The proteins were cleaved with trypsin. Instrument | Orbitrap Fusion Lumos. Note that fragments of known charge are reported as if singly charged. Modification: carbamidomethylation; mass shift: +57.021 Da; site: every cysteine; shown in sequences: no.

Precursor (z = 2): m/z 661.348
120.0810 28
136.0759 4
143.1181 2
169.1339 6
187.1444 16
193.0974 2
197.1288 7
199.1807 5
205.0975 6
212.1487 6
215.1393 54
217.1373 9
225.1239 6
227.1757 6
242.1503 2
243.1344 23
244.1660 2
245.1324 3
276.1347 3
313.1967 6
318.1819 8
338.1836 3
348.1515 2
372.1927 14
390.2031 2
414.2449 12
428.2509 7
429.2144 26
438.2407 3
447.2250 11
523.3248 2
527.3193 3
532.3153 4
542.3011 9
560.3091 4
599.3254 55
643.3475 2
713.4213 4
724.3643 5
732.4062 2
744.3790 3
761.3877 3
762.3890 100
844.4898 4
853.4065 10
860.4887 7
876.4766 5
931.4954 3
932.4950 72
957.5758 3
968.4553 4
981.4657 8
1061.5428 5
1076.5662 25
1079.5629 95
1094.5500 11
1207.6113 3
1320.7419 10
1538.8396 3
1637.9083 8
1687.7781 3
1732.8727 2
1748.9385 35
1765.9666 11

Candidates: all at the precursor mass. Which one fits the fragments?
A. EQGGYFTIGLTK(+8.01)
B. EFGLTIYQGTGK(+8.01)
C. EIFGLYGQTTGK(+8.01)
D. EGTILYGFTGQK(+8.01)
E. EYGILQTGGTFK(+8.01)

Best fit: C
Number of matched b and y ions: 0 for A, 4 for B, 13 for C, 0 for D and 0 for E.

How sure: confident, 99%
Peak identities: 212.1487 -> y2 | 313.1967 -> y3 | 414.2449 -> y4 | 542.3011 -> y5 | 599.3254 -> y6 | 762.3890 -> y7 | 438.2407 -> y8++ | 932.4950 -> y9 | 1079.5629 -> y10 | 243.1344 -> b2 | 390.2031 -> b3 | 447.2250 -> b4 | 560.3091 -> b5 | 744.3790 -> y7-H2O | 225.1239 -> b2-H2O | 372.1927 -> b3-H2O | 429.2144 -> b4-H2O | 215.1393 -> a2 | 532.3153 -> a5 | 205.0975 -> int(FG) | 318.1819 -> int(IFG) | 120.0810 -> imm. F | 136.0759 -> imm. Y